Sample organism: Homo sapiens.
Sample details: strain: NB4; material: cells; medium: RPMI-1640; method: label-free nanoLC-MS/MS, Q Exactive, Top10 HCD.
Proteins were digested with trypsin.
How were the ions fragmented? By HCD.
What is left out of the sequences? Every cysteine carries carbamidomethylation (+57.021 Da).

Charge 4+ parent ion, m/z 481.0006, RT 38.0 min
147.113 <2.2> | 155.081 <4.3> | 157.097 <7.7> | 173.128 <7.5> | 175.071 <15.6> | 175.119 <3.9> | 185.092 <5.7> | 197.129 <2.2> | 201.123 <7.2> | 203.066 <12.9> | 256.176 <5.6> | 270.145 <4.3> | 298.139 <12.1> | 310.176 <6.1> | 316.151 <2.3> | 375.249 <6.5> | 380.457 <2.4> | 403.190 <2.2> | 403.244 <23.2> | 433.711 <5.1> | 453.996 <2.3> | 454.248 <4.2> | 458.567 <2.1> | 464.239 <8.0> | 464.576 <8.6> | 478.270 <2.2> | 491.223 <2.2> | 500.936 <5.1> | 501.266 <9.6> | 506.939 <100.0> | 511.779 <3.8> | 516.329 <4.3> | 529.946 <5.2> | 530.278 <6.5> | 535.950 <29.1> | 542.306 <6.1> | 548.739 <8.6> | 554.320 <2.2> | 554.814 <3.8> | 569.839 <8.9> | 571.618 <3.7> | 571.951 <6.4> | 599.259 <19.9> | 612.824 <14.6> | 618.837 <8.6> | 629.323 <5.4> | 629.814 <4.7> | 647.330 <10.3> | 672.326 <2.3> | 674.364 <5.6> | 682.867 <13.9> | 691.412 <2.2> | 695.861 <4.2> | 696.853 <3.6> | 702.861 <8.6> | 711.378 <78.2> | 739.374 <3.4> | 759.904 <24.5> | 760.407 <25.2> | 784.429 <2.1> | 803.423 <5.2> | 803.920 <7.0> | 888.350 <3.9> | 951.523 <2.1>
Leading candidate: DSLSPGQERPYSTVRTK (very strong, 99%)
Mods: none
Chemical formula: C81H133N25O29
Error: +1.7 ppm
From protein: Proline-, glutamic acid- and leucine-rich protein 1 (PELP1, Q8IZL8)
Protein positions: 414-430
Protein's organism: Homo sapiens
Precursor neutral mass: 1919.973 Da
Stretches of unproven order: D1-S2, P10-Y11, S12-T16
Identified fragments:
147.113 <2.2> y1+ | 155.081 <4.3> int(PG) | 157.097 <7.7> int(SP-CO) | 173.128 <7.5> int(SL-CO) | 175.071 <15.6> a2+ | 175.119 <3.9> none | 185.092 <5.7> int(SP) | 197.129 <2.2> none | 201.123 <7.2> int(SL) | 203.066 <12.9> b2+ | 256.176 <5.6> int(VR) | 270.145 <4.3> none | 298.139 <12.1> b3-H2O+ | 310.176 <6.1> none | 316.151 <2.3> b3+ | 375.249 <6.5> none | 380.457 <2.4> none | 403.190 <2.2> none | 403.244 <23.2> none | 433.711 <5.1> none | 453.996 <2.3> none | 454.248 <4.2> none | 458.567 <2.1> none | 464.239 <8.0> none | 464.576 <8.6> none | 478.270 <2.2> none | 491.223 <2.2> none | 500.936 <5.1> none | 501.266 <9.6> none | 506.939 <100.0> y13+++ | 511.779 <3.8> none | 516.329 <4.3> none | 529.946 <5.2> none | 530.278 <6.5> none | 535.950 <29.1> y14+++ | 542.306 <6.1> none | 548.739 <8.6> none | 554.320 <2.2> y9++ | 554.814 <3.8> none | 569.839 <8.9> none | 571.618 <3.7> none | 571.951 <6.4> none | 599.259 <19.9> none | 612.824 <14.6> none | 618.837 <8.6> y10++ | 629.323 <5.4> none | 629.814 <4.7> none | 647.330 <10.3> none | 672.326 <2.3> none | 674.364 <5.6> none | 682.867 <13.9> y11++ | 691.412 <2.2> y6+ | 695.861 <4.2> none | 696.853 <3.6> none | 702.861 <8.6> y12-NH3++ | 711.378 <78.2> y12++ | 739.374 <3.4> none | 759.904 <24.5> y13++ | 760.407 <25.2> y13++ iso1 | 784.429 <2.1> none | 803.423 <5.2> y14++ | 803.920 <7.0> y14++ iso1 | 888.350 <3.9> none | 951.523 <2.1> y8+